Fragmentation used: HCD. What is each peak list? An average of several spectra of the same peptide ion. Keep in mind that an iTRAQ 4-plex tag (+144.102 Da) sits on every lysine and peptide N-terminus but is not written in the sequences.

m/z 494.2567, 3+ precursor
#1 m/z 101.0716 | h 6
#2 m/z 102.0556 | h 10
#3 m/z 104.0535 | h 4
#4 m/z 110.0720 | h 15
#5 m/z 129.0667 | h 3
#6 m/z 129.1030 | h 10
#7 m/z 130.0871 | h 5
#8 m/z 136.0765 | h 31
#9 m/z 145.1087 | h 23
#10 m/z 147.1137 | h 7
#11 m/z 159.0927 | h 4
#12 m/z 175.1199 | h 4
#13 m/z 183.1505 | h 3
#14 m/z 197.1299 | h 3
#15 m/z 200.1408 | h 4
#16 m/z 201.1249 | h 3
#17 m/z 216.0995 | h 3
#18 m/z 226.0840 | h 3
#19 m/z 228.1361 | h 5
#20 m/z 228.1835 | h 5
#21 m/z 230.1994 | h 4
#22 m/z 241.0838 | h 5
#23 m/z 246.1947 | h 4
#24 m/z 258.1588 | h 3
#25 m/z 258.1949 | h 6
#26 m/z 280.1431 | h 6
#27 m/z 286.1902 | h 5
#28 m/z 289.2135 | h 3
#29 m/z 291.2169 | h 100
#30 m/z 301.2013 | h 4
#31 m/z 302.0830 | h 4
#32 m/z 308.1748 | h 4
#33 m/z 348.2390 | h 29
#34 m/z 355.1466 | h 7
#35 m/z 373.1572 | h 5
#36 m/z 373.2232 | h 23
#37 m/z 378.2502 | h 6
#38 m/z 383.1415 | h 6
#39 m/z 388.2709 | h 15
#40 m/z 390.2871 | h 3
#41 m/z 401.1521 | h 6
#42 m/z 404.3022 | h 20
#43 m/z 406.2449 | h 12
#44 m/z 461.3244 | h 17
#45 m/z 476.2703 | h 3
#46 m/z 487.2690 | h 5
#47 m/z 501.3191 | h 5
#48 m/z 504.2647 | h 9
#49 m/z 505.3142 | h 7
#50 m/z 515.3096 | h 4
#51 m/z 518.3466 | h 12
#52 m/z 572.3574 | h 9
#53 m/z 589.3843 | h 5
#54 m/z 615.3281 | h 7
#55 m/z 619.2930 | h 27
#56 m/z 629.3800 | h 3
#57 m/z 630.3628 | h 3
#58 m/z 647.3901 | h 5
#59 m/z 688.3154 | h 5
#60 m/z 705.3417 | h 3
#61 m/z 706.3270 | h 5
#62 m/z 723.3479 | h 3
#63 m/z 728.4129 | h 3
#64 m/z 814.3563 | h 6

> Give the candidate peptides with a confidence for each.
LDMDSQENIK, 99%

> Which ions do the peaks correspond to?
imm Q 101.0716; imm E 102.0556; imm M 104.0535; cleaved tag 145.1087; int(NI-CO) 200.1408; int(SQ) 216.0995; int(NI) 228.1361; a1 230.1994; b1 258.1949; y1 291.2169; b2 373.2232; y2 404.3022; a3 476.2703; y3-NH3 501.3191; b3 504.2647; y3 518.3466; b4 619.2930; y4-H2O 629.3800; y4-NH3 630.3628; y4 647.3901; b5-H2O 688.3154; b5 706.3270

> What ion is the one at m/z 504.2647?
What appears at m/z 504.2647 is b3, namely the first 3 residues (LDM), charge 1+.

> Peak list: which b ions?
b1, b2, b3, b4 and b5.